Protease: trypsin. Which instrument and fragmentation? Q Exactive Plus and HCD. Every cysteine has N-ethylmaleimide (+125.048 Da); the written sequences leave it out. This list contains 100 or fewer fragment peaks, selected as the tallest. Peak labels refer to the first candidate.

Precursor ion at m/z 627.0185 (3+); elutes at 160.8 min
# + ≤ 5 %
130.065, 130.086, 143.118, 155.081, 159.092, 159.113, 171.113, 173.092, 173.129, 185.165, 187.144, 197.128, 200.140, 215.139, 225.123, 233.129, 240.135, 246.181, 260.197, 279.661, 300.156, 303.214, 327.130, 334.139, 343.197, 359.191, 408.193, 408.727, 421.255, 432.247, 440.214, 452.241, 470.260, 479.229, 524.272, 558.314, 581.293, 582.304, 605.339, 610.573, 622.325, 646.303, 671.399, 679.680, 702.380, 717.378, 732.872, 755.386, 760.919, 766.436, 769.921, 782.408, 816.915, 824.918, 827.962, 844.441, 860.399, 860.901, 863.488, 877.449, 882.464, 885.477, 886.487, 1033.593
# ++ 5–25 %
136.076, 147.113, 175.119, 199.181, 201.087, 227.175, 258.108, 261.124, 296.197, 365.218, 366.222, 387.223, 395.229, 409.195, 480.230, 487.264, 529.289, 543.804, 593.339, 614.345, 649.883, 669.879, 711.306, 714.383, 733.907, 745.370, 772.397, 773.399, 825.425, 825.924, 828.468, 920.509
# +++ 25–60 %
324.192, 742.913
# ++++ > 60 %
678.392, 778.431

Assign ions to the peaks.
m/z 147.113: y1 +K
m/z 303.214: y2 +R
m/z 387.223: y6²⁺
m/z 487.264: y8²⁺ +AE
m/z 543.804: y9²⁺ +L
m/z 593.339: y10²⁺ +V
m/z 649.883: y11²⁺ +L
m/z 678.392: y12²⁺ +G
m/z 742.913: y13²⁺ +E
m/z 778.431: y14²⁺ +A
m/z 827.962: y15²⁺ +V
m/z 225.123: b2 +(pyro)-QL
m/z 324.192: b3 +V
m/z 395.229: b4 +A
m/z 524.272: b5 +E
m/z 581.293: b6 +G
m/z 130.086: y1-NH3
m/z 669.879: y12-NH3²⁺
m/z 733.907: y13-H2O²⁺
m/z 769.921: y14-NH3²⁺
m/z 197.128: a2
m/z 296.197: a3
m/z 143.118: internal VA-CO
m/z 171.113: internal VA
m/z 173.092: internal AE-CO
m/z 201.087: internal AE
m/z 258.108: internal EQ
m/z 300.156: internal VAE

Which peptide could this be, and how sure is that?
  (pyro)-QLVAEGLVLAEQRGERK [99%]

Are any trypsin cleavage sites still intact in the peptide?
2, on the C-terminal side of R13 and R16.

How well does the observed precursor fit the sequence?
The m/z should be 627.0180 in theory, so the error is +0.7 ppm.

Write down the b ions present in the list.
b2, b3, b4, b5 and b6.

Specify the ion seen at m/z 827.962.
The peak at m/z 827.962 is the ion y15²⁺, which here means the last 15 residues (VAEGLVLAEQRGERK), charge 2+.